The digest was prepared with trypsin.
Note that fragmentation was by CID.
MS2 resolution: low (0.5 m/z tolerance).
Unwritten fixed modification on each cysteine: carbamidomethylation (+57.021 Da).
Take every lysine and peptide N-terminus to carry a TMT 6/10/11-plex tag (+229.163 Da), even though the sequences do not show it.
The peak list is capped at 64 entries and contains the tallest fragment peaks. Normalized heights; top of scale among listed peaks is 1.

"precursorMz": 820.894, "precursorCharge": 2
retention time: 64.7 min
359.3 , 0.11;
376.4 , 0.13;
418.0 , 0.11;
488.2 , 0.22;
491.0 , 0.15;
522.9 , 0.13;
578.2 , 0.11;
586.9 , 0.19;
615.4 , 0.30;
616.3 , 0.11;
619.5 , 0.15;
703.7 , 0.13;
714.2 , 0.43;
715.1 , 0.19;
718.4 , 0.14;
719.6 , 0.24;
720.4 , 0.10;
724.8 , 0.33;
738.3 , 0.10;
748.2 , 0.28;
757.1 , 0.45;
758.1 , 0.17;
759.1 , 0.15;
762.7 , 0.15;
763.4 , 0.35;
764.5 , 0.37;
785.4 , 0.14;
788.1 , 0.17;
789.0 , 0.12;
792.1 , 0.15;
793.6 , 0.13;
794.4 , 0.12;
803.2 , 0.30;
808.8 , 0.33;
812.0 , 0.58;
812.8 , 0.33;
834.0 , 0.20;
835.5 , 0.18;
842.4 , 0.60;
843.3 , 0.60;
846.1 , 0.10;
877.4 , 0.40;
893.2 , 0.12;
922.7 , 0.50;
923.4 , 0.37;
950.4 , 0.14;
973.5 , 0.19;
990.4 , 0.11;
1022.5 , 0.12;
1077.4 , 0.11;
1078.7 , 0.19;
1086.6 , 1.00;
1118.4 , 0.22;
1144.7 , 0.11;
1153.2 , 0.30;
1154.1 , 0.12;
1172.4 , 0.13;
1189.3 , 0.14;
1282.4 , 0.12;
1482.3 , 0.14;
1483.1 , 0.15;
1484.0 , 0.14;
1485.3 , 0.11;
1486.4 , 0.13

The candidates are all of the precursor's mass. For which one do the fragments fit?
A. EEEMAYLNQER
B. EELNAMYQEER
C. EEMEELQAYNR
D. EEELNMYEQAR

Answer: C, EEMEELQAYNR.

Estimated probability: 0.99
Marked peaks: p-H2O++ 812.0, b5 877.4, y6 764.5, y9 1153.2, b4 748.2, b7 1118.4, b2 488.2, b8 1189.3, b8-NH3 1172.4, y10 1282.4, y9 isotope 1154.1, y7 893.2, y8 1022.5, b1 359.3, b6 990.4